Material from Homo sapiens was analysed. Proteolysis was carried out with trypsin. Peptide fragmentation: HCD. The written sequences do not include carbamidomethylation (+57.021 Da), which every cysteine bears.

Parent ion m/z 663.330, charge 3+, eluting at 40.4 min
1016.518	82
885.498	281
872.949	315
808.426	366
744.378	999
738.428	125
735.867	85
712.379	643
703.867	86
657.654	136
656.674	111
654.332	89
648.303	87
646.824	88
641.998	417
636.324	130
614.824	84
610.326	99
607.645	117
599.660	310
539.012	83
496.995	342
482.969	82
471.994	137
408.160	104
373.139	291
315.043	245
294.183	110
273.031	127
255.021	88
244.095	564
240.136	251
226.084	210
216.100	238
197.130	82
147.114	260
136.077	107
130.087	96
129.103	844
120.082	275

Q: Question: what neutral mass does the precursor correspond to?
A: A neutral mass of 1986.968 Da follows from (m/z − 1.00728) × 3.

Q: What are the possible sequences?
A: NEEKPVQM(ox)MFKQSTFK (prob. 0.85); NEEKPVQMM(ox)FKQSTFK (prob. 0.15)
The peaks do not settle the modification site.

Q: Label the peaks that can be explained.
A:
- imm F, 120.08
- y1-H2O, 129.10
- y1-NH3, 130.09
- y1, 147.11
- internal-PV, 197.13
- a2, 216.10
- b2-H2O, 226.08
- b2, 244.10
- y2, 294.18
- b3, 373.14
- y5, 610.33
- parent-CH4SO+++, 642.00
- parent-NH3+++, 657.65
- y12-CH4SO++, 712.38
- y12-NH3++, 735.87
- y6, 738.43
- y12++, 744.38
- y13++, 808.43
- y14++, 872.95
- y7, 885.50